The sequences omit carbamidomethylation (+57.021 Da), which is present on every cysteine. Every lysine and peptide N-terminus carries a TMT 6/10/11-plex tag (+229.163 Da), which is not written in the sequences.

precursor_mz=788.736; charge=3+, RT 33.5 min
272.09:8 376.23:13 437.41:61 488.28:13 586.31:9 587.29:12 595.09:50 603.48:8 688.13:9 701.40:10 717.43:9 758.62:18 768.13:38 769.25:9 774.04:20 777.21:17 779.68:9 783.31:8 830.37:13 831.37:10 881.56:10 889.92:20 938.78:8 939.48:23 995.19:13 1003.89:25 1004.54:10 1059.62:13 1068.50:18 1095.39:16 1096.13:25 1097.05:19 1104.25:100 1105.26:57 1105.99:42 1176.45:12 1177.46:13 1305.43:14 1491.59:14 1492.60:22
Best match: EEVNECGESIDRNNLK
Probability correct: 99%
Modifications: only the fixed ones; Explained intensity: 40%; Cleavages seen: 11 of 15; Neutral mass: 2363.186 Da; Residues the ladder does not order: G7-E8, S9-D11, N14-L15
Marked peaks:
| m/z | ion |
|---|---|
| 437.41 | y5^2+ |
| 595.09 | y8^2+ |
| 768.13 | y11^2+ |
| 1003.89 | y15^2+ |
| 889.92 | y13^2+ |
| 1491.59 | b11 |
| 376.23 | y1 |
| 830.37 | b5 |
| 488.28 | b2 |
| 1176.45 | b8 |
| 587.29 | b3 |
| 881.56 | b13^2+ |
| 701.40 | b4 |
| 717.43 | y4 |
| 688.13 | y10^2+ |
| 938.78 | b14^2+ or y14^2+ |
| 603.48 | y3 |

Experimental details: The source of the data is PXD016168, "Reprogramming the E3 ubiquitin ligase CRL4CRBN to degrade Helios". The biological source of the sample is Homo sapiens. Sample conditions: run type: fraction series; strain: Jurkat; material: cells; health: T-cell acute lymphoblastic leukemia cell line; time: 4 hours; tmt channels: vehicle (DMSO) x3, ALV1 1 µM, ALV2 1 µM; fraction: 2. Proteins were proteolysed with trypsin. Fragmentation: CID; instrument: Orbitrap Fusion Lumos. The fragment scans are low resolution (about ±0.5 m/z).